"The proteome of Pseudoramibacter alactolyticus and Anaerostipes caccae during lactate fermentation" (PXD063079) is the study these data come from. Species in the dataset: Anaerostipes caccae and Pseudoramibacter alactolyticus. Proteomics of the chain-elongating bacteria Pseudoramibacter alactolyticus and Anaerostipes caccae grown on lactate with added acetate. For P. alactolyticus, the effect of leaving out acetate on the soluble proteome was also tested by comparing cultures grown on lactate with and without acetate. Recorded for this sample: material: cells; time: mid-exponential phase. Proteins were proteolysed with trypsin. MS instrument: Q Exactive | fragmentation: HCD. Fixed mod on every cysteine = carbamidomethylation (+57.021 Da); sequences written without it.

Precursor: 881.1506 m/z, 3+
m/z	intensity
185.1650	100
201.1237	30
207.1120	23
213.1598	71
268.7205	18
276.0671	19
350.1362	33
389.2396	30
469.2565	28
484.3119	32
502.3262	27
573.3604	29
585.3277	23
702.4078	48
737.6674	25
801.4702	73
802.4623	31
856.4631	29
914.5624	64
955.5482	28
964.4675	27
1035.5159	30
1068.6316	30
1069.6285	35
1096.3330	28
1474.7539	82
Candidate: IVTGLVEKDLVGDCDLIVEAILEK
Estimated probability: 90%
Modifications: only the fixed ones
Precursor error: +0.2 ppm
Protein match: 3-hydroxybutyryl-CoA dehydrogenase (HMP0721_1665, E6MHW0)
Position in protein: 69-92
Taxon: Pseudoramibacter alactolyticus
Order taken from the database: I1-V2, T3-L5, V6-D9, G12-L16, L22-K24
Fragment annotation:
y3 389.2396
y4 502.3262
y5 573.3604
y6 702.4078
y7 801.4702
y8 914.5624
y13 1474.7539
b2 213.1598
b5 484.3119
b9 955.5482
b10 1068.6316
a2 185.1650
internal-VT 201.1237
internal-DC 276.0671
b10 isotope 1069.6285